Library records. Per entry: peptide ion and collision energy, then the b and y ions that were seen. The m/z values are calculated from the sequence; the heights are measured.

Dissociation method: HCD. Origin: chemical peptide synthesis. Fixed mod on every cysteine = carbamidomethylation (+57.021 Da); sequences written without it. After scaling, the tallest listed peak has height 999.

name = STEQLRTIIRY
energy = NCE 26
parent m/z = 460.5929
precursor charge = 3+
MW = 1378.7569
mz                    relative abundance    annotation
182.0812              8                     y1+
189.0870              101                   b2+
358.1903              7                     b6++
408.7141              5                     b7++
411.2532              38                    y6++
451.2664              34                    y3+
467.7953              72                    y7++
531.8246              205                   y8++
564.3504              7                     y4+
596.3458              999                   y9++
646.8697              242                   y10++
665.3981              21                    y5+
715.3734              4                     b6+
816.4210              5                     b7+

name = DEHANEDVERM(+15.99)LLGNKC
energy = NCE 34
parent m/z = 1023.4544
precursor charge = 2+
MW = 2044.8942
mz                    relative abundance    annotation
179.0485              98                    y1+
245.0768              12                    b2+
307.1435              284                   y2+
382.1357              999                   b3+
421.1864              85                    y3+
453.1729              382                   b4+
478.2079              294                   y4+
567.2158              177                   b5+
591.2919              102                   y5+
671.7700              56                    b11++
696.2584              126                   b6+
704.3760              30                    y6+
728.3121              46                    b12++
784.8541              22                    b13++
797.3716              11                    y13++
811.2853              148                   b7+
832.8902              16                    y14++
851.4114              15                    y7+
901.4196              62                    y15++
910.3537              53                    b8+
934.4338              106                   b16++
965.9409              44                    y16++
1007.5125             32                    y8+
1039.3964             33                    b9+
1136.5551             14                    y9+
1195.4974             26                    b10+
1235.6235             22                    y10+
1350.6504             12                    y11+

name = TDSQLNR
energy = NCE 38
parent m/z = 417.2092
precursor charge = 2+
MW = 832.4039
mz                    relative abundance    annotation
175.1190              599                   y1+
217.0819              405                   b2+
289.1619              277                   y2+
304.1139              12                    b3+
402.2459              605                   y3+
530.3045              207                   y4+
617.3365              999                   y5+
732.3635              320                   y6+

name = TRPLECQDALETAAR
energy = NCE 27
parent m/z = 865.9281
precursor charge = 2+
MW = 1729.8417
mz                    relative abundance    annotation
175.1190              243                   y1+
258.1561              418                   b2+
418.2408              284                   y4+
592.7900              92                    b10++
597.3355              217                   b5+
731.4046              999                   y7+
737.3538              570                   y13++
1000.4517             985                   b8+
1134.5208             262                   y10+
1313.6155             343                   b11+
1414.6631             87                    b12+
1473.7002             697                   y13+
1485.7002             134                   b13+
1556.7373             210                   b14+

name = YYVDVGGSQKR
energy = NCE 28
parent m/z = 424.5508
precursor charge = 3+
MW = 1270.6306
mz                    relative abundance    annotation
175.1190              126                   y1+
316.6774              102                   y6++
327.1339              123                   b2+
366.2116              509                   y7++
423.7250              429                   y8++
473.2592              999                   y9++
554.7909              394                   y10++
575.3260              99                    y5+
632.3475              453                   y6+
731.4158              145                   y7+
846.4428              217                   y8+